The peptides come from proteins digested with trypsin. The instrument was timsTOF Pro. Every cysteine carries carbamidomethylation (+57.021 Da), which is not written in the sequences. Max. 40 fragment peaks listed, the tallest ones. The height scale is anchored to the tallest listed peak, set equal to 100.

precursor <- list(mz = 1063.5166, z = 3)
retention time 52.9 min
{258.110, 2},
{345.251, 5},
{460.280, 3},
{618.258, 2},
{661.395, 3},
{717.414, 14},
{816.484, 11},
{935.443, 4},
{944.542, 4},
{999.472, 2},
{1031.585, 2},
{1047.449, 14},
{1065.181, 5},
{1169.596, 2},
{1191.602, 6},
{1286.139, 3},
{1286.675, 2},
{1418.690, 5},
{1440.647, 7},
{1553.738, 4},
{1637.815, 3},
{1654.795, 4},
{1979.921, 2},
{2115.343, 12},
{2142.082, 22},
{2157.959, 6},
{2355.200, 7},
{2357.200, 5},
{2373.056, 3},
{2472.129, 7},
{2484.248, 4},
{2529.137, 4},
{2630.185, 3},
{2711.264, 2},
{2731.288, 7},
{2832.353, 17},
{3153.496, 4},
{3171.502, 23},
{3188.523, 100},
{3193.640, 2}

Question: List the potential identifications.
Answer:
1. ADAVTCSEGRPPAQLTNTQCSQVGTVDVVK (prob. 99%)

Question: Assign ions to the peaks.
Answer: b3 at 258.110, y3 at 345.251, y4 at 460.280, b6 at 618.258, y7 at 717.414, y8 at 816.484, b18^2 at 935.443, y9 at 944.542, b19^2 at 999.472, y10 at 1031.585, b10 at 1047.449, y22-NH3^2 at 1169.596, y11 at 1191.602, y24^2 at 1286.139, b14 at 1440.647, b15 at 1553.738, b16 at 1654.795, b19-H2O at 1979.921, y20 at 2142.082, b20 at 2157.959, y22 at 2355.200, b22 at 2373.056, b23 at 2472.129, y23 at 2484.248, b24 at 2529.137, b25 at 2630.185, b26-H2O at 2711.264, y25 at 2731.288, y26 at 2832.353, precursor at 3188.523

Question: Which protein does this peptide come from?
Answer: SUEL-type lectin domain-containing protein (LOC116040851, A0A8C9X691, Sander lucioperca), residues 62 to 91.